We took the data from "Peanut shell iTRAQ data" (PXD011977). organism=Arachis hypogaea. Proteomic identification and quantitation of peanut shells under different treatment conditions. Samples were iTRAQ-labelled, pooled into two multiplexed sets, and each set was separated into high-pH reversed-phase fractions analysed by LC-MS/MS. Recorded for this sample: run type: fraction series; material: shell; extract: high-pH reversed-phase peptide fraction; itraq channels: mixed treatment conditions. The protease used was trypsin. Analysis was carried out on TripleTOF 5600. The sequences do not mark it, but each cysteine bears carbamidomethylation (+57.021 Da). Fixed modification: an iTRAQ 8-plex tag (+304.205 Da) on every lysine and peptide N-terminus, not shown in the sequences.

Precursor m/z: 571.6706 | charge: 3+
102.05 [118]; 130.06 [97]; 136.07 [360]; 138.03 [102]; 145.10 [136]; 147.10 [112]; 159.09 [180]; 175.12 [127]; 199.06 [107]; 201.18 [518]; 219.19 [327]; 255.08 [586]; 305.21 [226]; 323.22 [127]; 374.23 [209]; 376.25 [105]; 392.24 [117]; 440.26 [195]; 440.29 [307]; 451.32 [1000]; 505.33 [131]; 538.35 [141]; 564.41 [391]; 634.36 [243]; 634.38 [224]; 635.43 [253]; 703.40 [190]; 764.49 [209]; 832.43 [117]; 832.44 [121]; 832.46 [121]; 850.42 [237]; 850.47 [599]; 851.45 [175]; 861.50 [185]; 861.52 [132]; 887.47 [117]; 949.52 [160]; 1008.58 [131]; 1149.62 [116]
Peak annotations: 451.32 -> y1, 564.41 -> y2, 635.43 -> y3, 764.49 -> y4, 392.24 -> b1, 505.33 -> b2, 634.36 -> b3, 949.52 -> b6, 1149.62 -> b8, 374.23 -> y4-NH3 2+, 703.40 -> b4-H2O, 832.44 -> b5-H2O
ID: SLESEVEALK
Match confidence: firm
Modified residues: only the fixed ones; Calculated monoisotopic mass: 1711.9817 Da; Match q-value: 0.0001; Measured neutral mass: 1711.990 Da; Order taken from the database: S4-V6